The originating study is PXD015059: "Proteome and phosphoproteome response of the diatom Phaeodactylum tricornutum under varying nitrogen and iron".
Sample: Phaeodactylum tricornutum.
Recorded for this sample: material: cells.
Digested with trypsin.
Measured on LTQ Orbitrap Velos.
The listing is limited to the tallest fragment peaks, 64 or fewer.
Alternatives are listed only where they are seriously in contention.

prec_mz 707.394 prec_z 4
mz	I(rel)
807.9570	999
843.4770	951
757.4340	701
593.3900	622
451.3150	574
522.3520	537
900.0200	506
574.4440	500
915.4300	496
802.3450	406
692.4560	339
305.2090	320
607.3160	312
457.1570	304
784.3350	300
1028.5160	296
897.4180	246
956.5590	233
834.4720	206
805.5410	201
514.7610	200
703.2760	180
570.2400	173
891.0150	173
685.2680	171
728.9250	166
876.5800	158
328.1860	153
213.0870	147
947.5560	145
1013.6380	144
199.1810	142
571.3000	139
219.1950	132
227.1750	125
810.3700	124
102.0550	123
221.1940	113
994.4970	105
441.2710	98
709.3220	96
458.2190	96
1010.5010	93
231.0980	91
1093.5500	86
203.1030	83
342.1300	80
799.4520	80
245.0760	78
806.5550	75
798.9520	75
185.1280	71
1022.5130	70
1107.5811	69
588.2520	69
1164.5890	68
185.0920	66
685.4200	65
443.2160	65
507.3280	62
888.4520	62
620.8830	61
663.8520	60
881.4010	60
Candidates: {"ETEDLDVIIIATGSEVQHALVAAK[+304.2054]": 0.99}
Elemental formula: C117[13C]7H208N31[15N]O42
Calculated monoisotopic mass: 2825.5329 Da
Matched intensity: 79%
Backbone bonds with an ion: 18 of 23
Neutral mass: 2825.547 Da
Fragment matches: 102.0550 is a1, 185.1280 is IA internal, 199.1810 is II-CO internal, 203.1030 is a2, 213.0870 is b2-H2O, 227.1750 is II internal, 231.0980 is b2, 245.0760 is ED internal, 328.1860 is LDV internal, 342.1300 is b3-H2O, 441.2710 is LDVI internal, 443.2160 is DLDV internal, 451.3150 is y1, 457.1570 is b4-H2O, 507.3280 is y7 2+, 522.3520 is y2, 570.2400 is b5-H2O, 588.2520 is b5, 593.3900 is y3, 620.8830 is y9 2+, 685.2680 is b6-H2O, 692.4560 is y4, 703.2760 is b6, 728.9250 is y11 2+, 757.4340 is y12 2+, 784.3350 is b7-H2O, 798.9520 is y13-H2O 2+, 799.4520 is y13-NH3 2+, 802.3450 is b7, 805.5410 is y5, 807.9570 is y13 2+, 834.4720 is y14-H2O 2+, 843.4770 is y14 2+, 876.5800 is y6, 891.0150 is y15-H2O 2+, 897.4180 is b8-H2O, 900.0200 is y15 2+, 915.4300 is b8, 947.5560 is y16-H2O 2+, 956.5590 is y16 2+, 1010.5010 is b9-H2O, 1013.6380 is y7, 1028.5160 is b9